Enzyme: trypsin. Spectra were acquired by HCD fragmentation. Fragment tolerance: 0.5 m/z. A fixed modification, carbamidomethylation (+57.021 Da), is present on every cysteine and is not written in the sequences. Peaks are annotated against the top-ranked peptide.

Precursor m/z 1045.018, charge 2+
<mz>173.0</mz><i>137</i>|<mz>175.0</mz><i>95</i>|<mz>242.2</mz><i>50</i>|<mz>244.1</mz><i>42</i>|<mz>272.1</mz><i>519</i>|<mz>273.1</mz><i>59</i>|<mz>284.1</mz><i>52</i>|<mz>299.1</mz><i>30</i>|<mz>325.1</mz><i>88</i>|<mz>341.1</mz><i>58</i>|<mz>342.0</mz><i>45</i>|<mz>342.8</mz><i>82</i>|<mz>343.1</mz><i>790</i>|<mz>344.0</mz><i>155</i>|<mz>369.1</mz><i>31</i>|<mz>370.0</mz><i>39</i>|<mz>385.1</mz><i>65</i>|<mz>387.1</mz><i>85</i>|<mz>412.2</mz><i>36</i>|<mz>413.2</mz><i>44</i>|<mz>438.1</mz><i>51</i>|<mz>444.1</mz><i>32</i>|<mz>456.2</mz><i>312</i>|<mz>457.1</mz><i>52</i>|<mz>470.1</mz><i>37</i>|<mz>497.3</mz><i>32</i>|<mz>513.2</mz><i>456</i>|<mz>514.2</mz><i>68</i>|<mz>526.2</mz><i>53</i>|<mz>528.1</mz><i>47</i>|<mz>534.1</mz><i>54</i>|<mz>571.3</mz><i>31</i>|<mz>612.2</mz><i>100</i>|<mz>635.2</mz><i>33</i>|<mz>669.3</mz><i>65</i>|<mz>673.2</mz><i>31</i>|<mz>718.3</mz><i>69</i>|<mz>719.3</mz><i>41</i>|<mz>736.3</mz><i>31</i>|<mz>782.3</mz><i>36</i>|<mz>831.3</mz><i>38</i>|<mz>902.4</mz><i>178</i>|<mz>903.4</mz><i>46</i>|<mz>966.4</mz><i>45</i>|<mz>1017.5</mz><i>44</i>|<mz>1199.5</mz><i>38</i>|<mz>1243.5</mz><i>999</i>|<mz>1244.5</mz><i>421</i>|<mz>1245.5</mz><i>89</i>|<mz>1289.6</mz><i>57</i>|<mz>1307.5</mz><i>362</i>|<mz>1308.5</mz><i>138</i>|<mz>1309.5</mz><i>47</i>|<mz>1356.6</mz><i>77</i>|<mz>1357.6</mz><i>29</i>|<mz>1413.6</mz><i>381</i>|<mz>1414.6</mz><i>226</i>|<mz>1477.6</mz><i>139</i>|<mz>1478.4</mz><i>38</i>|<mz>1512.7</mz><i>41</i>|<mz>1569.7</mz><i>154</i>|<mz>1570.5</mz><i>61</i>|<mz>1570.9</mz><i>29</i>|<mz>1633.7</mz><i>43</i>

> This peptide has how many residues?
The peptide has 19 residues.

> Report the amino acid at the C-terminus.
Arginine, symbol R.

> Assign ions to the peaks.
- 175.0: y1
- 387.1: y3
- 534.1: y4
- 635.2: y5
- 782.3: y6
- 966.4: y8
- 1307.5: y11
- 1477.6: y13
- 1633.7: y15
- 173.0: b1
- 272.1: b2
- 343.1: b3
- 456.2: b4
- 513.2: b5
- 612.2: b6
- 669.3: b7
- 369.1: y3-H2O
- 325.1: b3-H2O
- 438.1: b4-H2O
- 244.1: a2
- 457.1: b4 13C
- 514.2: b5 13C
- 1308.5: y11 13C

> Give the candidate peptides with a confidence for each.
(carb)-EVALGVGIPEDAIFTM(ox)PDR (very likely)

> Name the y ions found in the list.
y1, y3, y4, y5, y6, y8, y11, y13 and y15.

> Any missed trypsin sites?
Count: 0.

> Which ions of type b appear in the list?
b1, b2, b3, b4, b5, b6 and b7.

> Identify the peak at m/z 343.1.
You are looking at b3 at m/z 343.1, which corresponds to the first 3 residues (EVA), charge 1+.